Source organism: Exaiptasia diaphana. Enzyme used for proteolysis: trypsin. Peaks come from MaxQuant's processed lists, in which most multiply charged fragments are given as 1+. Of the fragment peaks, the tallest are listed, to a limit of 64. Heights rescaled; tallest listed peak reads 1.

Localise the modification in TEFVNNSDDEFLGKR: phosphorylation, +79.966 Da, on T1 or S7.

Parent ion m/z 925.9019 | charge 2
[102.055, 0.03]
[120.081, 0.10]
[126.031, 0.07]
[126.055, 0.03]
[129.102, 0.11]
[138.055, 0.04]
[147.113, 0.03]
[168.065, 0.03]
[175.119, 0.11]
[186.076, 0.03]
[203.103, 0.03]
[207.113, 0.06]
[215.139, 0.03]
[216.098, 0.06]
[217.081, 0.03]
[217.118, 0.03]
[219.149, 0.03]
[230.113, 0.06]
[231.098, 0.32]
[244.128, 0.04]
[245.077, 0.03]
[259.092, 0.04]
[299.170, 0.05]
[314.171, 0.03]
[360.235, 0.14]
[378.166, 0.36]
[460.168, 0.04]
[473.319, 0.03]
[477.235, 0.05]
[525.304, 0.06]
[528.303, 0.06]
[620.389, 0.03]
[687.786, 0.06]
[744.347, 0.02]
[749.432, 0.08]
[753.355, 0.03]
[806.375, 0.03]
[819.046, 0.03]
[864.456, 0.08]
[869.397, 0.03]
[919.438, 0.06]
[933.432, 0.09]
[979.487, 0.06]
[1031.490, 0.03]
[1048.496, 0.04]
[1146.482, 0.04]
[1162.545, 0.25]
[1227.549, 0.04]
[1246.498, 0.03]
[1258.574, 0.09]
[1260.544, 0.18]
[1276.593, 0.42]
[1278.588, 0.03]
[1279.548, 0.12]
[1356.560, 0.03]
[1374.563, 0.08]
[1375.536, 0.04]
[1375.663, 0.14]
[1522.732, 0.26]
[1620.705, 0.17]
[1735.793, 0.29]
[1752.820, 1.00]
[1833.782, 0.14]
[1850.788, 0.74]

Localization to S7 is in line with b2 at 231.098, b3 at 378.166 and y13 at 1620.705; localization to T1 is not. Answer: S7 (TEFVNNS(+79.97)DDEFLGKR).

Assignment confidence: firm, 99%
Assignments: precursor 1850.788, y11-H3PO4 1276.593, b3 378.166, b2 231.098, y13-H3PO4 1522.732, y10-H3PO4 1162.545, y13 1620.705, y3 360.235, y12-H3PO4 1375.663, y1 175.119, imm. F 120.081, y6 749.432, y7 864.456, y11 1374.563, y8 979.487, y11^2 687.786, b4 477.235, y9-H3PO4 1048.496, y9 1146.482, DE internal 245.077, y5 620.389, y4 473.319, a2 203.103, y11-H2O 1356.560, DE-CO internal 217.081, imm. E 102.055